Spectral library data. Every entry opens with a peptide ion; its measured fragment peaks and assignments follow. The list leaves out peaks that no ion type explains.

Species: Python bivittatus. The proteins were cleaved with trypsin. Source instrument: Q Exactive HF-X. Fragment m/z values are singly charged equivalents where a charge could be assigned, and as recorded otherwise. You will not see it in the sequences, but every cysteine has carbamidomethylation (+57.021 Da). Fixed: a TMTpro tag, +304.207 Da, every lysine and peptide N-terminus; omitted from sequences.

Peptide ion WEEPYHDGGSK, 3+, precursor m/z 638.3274
110.072 100 imm. H
136.076 5 imm. Y
253.093 10 HD internal
305.215 17 tag ion
451.320 31 y1
463.300 5 a1
491.294 15 b1
513.209 4 PYHD internal
538.353 6 y2
595.374 7 y3
620.337 24 b2
652.395 46 y4
721.381 6 a3
749.379 63 b3
767.422 43 y5
846.433 9 b4
886.470 9 y6-H2O
904.481 24 y6
981.502 8 a5
1009.496 35 b5
1164.602 5 y8
Match confidence: very strong